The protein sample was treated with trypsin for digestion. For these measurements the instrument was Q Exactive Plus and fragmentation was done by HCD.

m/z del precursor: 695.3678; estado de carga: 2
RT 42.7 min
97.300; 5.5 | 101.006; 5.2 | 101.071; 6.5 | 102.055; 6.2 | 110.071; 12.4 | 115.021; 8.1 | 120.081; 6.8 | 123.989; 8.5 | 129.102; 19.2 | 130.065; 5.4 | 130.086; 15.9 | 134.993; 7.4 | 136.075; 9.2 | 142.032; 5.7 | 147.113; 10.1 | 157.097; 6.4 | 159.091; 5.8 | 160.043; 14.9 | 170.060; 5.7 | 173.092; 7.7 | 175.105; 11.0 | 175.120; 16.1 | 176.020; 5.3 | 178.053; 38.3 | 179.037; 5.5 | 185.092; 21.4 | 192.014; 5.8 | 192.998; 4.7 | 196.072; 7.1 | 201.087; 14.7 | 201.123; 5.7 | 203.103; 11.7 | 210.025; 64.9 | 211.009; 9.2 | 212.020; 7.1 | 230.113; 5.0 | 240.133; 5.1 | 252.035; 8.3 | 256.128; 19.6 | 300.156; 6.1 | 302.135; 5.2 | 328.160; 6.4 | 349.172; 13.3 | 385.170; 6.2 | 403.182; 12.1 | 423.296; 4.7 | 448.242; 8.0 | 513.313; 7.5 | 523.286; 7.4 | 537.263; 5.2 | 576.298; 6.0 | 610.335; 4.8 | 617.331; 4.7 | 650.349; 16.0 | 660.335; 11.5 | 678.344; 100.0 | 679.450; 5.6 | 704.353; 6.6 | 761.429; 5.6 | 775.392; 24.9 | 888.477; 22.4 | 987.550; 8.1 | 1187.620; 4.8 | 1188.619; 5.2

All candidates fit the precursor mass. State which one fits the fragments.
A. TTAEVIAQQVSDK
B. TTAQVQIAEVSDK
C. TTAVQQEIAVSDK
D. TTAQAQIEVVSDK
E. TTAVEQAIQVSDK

Best fit: A
Matched b and y fragment ions: 11 for A, 5 for B, 5 for C, 5 for D and 7 for E.

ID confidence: 0.99
Fragment assignments:
- y1, 147.113
- y3, 349.172
- y4, 448.242
- y5, 576.298
- y6, 704.353
- y7, 775.392
- y8, 888.477
- y9, 987.550
- y11, 1187.620
- b2, 203.103
- b4, 403.182
- y1-H2O, 129.102
- y1-NH3, 130.086
- b2-H2O, 185.092
- b3-H2O, 256.128
- b4-H2O, 385.170
- a2, 175.105
- internal AEV, 300.156
- internal TAE, 302.135
- internal AQQ, 328.160
- Imm-Q, 101.071
- Imm-E, 102.055
- y11 M+1, 1188.619